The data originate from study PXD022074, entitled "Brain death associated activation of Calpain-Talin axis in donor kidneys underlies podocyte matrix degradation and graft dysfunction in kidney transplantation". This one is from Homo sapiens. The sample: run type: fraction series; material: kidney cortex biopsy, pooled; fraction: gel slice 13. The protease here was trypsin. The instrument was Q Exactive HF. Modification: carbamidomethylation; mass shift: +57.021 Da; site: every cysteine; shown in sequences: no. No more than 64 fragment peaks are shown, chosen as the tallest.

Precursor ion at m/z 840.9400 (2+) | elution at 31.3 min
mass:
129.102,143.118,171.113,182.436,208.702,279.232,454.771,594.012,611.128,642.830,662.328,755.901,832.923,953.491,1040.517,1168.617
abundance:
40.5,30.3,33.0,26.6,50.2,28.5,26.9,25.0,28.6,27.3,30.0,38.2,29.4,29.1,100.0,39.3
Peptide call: AVINDKSYKENIMR
Est. probability: 0.90
Theoretical neutral mass: 1679.8665 Da | Precursor mass error: -0.6 ppm | Bonds covered: 5 of 13 | Observed mass: 1679.865 Da
Fragment assignments:
y5 662.33
y7 953.49
y8 1040.52
y9 1168.62
y12^2 755.90
b2 171.11
a2 143.12